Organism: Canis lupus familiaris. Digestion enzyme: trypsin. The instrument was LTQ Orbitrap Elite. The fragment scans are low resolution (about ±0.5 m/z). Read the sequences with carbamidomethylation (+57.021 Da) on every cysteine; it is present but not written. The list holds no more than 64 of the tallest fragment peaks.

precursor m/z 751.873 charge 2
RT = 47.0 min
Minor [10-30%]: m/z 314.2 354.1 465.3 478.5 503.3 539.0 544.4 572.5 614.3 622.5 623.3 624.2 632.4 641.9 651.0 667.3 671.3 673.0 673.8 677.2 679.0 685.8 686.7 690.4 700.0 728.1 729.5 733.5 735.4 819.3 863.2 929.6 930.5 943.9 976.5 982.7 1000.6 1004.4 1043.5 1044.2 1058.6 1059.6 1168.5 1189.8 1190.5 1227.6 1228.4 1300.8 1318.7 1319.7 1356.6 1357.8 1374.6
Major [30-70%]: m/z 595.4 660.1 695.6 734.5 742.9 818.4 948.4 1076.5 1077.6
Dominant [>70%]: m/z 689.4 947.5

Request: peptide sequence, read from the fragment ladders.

Neutral mass 1501.731 Da (precursor m/z 751.873, 2+).

From a start of water plus a proton (19.018), the y ions read from the C-terminal end:
y(n) 503.3: +484.3 = a gap of unknown composition
y(n) 632.4: +129.1 = E
y(n) 689.4: +57.0 = G
y(n) 818.4: +129.0 = E
y(n) 947.5: +129.1 = E
y(n) 1076.5: +129.0 = E
y(n) 1318.7: +242.2 = possibly E + L/I, or K/Q + N
From the last y ion to the whole peptide (MH+): 184.0 = possibly A + L/I, or P + S

With a proton (1.007) as the starting point, the b ladder from the N-terminus reads:
b(n) 314.2: +313.2 = a gap of unknown composition
b(n) 1000.6: +686.4 = a gap of unknown composition
b(n) 1227.6: +227.0 = possibly A + R, or K/Q + V, or L/I + N
b(n) 1356.6: +129.0 = E
(MH+ - H2O) less the final b ion: 128.1 = K/Q

Joining the ladders at b 314.2 and y 1318.7: 129.2 = E
Joining the ladders at b 314.2 and y 1076.5: 113.0 = L/I

So far the sequence reads [184.0 Da]ELEEEGE[227.0 Da]E(K/Q), with masses in place of the unread parts. Each L may be isoleucine.

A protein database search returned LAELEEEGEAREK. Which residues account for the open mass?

The gap of 184.0 is LA, calculated 184.121.
The gap of 227.0 is AR, calculated 227.138.
Peptide mass: 1501.726 Da (calculated).

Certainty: 99%
Ions assigned: b(3) 314.2; y(4) 503.3; y(9)++ 539.0; y(10)++ 595.4; y(5)-H2O or b(11)++ 614.3; y(5) 632.4; y(11)++ 660.1; b(6)-H2O 667.3; b(12)++ 679.0; y(6) 689.4; y(6) iso1 690.4; y(12)++ 695.6; precursor-H2O++ 742.9; y(7) 818.4; y(7) iso1 819.3; y(8) 947.5; y(8) iso1 948.4; b(9) 1000.6; a(10) 1043.5; y(9) 1076.5; b(11) 1227.6; b(11) iso1 1228.4; y(11) 1318.7; y(11) iso1 1319.7; b(12) 1356.6; b(12) iso1 1357.8